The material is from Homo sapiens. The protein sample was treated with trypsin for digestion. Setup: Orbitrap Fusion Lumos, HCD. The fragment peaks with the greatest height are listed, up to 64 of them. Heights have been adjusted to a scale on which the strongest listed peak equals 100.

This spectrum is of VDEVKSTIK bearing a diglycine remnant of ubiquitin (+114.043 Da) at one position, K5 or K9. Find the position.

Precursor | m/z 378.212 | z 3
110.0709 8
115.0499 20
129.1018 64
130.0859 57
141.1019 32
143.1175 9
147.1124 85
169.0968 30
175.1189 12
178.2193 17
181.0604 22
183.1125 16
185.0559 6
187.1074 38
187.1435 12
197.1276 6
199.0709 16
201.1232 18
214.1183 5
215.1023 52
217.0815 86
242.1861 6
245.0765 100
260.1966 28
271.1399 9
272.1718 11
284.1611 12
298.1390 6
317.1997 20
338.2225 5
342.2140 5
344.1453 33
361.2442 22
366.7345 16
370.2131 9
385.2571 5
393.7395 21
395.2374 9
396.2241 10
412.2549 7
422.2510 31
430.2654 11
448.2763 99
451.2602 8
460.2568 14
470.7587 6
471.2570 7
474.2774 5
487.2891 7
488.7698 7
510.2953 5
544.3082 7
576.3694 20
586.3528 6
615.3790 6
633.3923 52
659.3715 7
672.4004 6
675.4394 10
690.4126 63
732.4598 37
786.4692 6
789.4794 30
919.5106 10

The position is K5, as in VDEVK[+114.0429]STIK. For y(1) at 147.1124, y(2) at 260.1966 and y(4) at 448.2763, K5 gives a match and placement on K9 gives none.

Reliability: 0.99
Peak labels:
  129.1018 y(1)-H2O
  130.0859 y(1)-NH3
  147.1124 y(1)
  187.1074 a(2)
  215.1023 b(2)
  242.1861 y(2)-H2O
  260.1966 y(2)
  344.1453 b(3)
  361.2442 y(3)
  430.2654 y(4)-H2O
  448.2763 y(4)
  471.2570 internal EVK[+114.0429]
  544.3082 internal K[+114.0429]STI
  672.4004 y(5)-H2O
  690.4126 y(5)
  789.4794 y(6)